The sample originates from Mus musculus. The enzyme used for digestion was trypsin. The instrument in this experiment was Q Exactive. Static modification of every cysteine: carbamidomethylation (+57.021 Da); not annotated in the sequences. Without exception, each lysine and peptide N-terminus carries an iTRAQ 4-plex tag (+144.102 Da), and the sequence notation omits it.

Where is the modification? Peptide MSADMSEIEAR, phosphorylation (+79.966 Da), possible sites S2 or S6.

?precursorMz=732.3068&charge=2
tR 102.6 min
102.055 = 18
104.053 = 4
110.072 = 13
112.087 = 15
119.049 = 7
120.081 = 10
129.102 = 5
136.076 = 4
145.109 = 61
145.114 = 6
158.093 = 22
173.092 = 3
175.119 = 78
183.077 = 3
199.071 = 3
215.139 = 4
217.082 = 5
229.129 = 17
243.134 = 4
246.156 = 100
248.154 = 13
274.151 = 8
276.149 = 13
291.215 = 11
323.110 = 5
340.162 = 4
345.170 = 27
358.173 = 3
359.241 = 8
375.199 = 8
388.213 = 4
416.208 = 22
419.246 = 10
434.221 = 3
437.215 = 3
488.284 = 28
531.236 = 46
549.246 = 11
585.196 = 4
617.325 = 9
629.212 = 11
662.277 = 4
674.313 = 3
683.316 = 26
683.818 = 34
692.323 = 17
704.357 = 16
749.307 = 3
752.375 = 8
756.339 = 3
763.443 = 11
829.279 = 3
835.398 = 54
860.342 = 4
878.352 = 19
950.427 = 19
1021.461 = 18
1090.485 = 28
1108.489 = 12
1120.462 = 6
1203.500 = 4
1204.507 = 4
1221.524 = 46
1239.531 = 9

site: S2 | peptide: MS(ph)ADMSEIEAR. Judged by y7 at 835.398, y8 at 950.427 and y9 at 1021.461, the fit is to S2 and not to S6.

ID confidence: 0.99
Peak assignments:
| m/z | ion |
|---|---|
| 175.119 | y1 +R |
| 246.156 | y2 +A |
| 375.199 | y3 +E |
| 488.284 | y4 +I |
| 617.325 | y5 +E |
| 704.357 | y6 +S |
| 835.398 | y7 +M |
| 950.427 | y8 +D |
| 1021.461 | y9 +A |
| 276.149 | b1 +M |
| 629.212 | b4 +S(ph)AD |
| 158.093 | y1-NH3 |
| 229.129 | y2-NH3 |
| 358.173 | y3-NH3 |
| 1090.485 | y10-H3PO4 |
| 345.170 | b2-H3PO4 |
| 416.208 | b3-H3PO4 |
| 531.236 | b4-H3PO4 |
| 662.277 | b5-H3PO4 |
| 749.307 | b6-H3PO4 |
| 829.279 | b6-H2O |
| 878.352 | b7-H3PO4 |
| 248.154 | a1 |
| 683.316 | parent-H3PO4(2+) |
| 199.071 | int. SE-H2O |
| 215.139 | int. EI-CO |
| 217.082 | int. SE |
| 243.134 | int. EI |
| 102.055 | immonium E |
| 104.053 | immonium M |
| 112.087 | immonium R-NH3 |
| 145.109 | whole tag |
| 683.818 | parent-H3PO4(2+) 13C |